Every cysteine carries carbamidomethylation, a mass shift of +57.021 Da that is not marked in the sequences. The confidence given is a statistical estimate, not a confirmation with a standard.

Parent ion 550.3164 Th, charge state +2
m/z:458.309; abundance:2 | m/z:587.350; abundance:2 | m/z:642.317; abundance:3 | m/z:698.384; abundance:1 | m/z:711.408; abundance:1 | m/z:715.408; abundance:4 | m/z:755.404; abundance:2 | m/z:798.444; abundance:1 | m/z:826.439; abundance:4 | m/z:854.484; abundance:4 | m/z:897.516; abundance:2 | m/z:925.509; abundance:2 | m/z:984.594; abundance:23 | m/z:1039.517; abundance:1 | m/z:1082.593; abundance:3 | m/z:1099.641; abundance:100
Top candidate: DLRQELAVR (0.99)
Mods: none
Formula: C46H82N16O15
Calculated monoisotopic mass: 1098.6146 Da
Mass error: +3.4 ppm
Bonds covered: 7 of 8
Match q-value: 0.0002
Species: Mus musculus
Stretches of unproven order: L2-R3
Annotated peaks: 458.31 y4, 587.35 y5, 715.41 y6, 984.59 y8, 642.32 b5, 755.40 b6, 826.44 b7, 925.51 b8, 698.38 y6-NH3, 854.48 y7-NH3, 798.44 a7, 897.52 a8

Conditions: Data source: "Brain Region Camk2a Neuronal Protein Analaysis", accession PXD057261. The sample is from Mus musculus. Experimental condition: extract: BONCAT-labelled protein enrichment (DBCO beads). Digestion protease: trypsin. Instrument | timsTOF Pro.